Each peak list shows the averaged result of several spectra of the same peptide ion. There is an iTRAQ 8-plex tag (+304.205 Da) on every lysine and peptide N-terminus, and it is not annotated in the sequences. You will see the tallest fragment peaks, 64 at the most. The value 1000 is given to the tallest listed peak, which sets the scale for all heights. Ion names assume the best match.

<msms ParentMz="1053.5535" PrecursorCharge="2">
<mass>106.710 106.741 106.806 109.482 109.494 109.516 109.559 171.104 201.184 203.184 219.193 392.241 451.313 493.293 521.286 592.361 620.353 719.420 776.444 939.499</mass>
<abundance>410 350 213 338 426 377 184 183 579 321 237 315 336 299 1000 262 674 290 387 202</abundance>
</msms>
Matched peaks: 451.313 [y1 +K]; 392.241 [b1 +S]; 521.286 [b2 +E]; 620.353 [b3 +V]; 719.420 [b4 +V]; 776.444 [b5 +G]; 939.499 [b6 +Y]; 493.293 [a2]; 592.361 [a3]
Shortlist:
1. SEVVGYMGDDNLAK [almost certain]
PTMs: only the fixed ones | Chemical formula: C77[13C]14H148N22[15N]2O30S | Calculated mass: 2105.0924 Da | Matched intensity: 51% | Bond coverage: 7 of 13

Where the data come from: The sample comes from Arabidopsis thaliana. These are HCD spectra.